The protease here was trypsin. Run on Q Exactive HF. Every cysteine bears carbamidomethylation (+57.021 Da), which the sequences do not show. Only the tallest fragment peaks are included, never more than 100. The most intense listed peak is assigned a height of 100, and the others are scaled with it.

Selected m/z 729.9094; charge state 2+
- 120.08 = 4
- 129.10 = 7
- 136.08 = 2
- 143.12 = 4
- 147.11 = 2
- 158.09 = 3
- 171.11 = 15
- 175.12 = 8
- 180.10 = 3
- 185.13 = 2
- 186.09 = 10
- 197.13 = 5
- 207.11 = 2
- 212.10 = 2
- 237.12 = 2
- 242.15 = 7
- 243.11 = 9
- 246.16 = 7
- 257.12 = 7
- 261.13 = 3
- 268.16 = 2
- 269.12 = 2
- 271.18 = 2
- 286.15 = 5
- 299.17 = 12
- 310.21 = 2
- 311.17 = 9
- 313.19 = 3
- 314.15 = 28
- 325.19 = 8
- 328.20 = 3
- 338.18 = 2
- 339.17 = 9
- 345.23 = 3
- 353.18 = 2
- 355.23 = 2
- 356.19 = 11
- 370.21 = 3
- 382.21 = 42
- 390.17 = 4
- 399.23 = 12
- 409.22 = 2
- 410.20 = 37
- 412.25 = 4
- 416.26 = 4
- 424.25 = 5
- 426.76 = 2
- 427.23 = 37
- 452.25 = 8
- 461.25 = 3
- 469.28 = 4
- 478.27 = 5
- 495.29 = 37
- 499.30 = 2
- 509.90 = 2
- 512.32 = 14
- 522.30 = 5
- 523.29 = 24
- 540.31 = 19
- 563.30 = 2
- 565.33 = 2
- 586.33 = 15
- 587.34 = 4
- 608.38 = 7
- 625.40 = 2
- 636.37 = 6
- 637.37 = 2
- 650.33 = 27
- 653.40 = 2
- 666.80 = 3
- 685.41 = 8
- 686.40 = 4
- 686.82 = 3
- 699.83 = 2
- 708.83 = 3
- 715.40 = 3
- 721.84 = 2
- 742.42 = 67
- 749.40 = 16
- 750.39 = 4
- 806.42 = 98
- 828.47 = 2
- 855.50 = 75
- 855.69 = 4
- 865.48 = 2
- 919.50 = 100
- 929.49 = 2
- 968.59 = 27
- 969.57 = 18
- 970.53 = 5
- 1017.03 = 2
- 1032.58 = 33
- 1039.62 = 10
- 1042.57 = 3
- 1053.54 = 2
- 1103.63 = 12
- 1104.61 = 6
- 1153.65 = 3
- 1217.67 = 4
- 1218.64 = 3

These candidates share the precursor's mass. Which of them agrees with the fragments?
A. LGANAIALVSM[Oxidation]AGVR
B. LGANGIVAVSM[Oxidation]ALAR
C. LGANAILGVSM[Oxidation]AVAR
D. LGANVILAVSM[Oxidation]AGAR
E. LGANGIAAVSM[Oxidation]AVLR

Option C, LGANAILGVSM[Oxidation]AVAR.

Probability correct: 0.99
Marked peaks: a2 at 143.12, y1-17 at 158.09, b2 at 171.11, y1 at 175.12, int AI at 185.13, int AN at 186.09, b3 at 242.15, int GAN at 243.11, y2 at 246.16, int ANA at 257.12, int NAI at 299.17, int GANA at 314.15, y3-17 at 328.20, b4-18 at 338.18, b4-17 at 339.17, y3 at 345.23, int AILG at 355.23, b4 at 356.19, int ANAI at 370.21, y4-17 at 399.23, b5-18 at 409.22, b5-17 at 410.20, int NAIL at 412.25, y4 at 416.26, b5 at 427.23, y5-64 at 499.30, a6 at 512.32, b6-18 at 522.30, b6-17 at 523.29, b6 at 540.31, y5 at 563.30, y6-64 at 586.33, a7 at 625.40, b7-17 at 636.37, y6 at 650.33, b7 at 653.40, y8-64 at 742.42, y7 at 749.40, y8 at 806.42, y9-64 at 855.50, y9 at 919.50, y10-64 at 968.59, y10 at 1032.58, y11-64 at 1039.62, y11 at 1103.63, y12 at 1217.67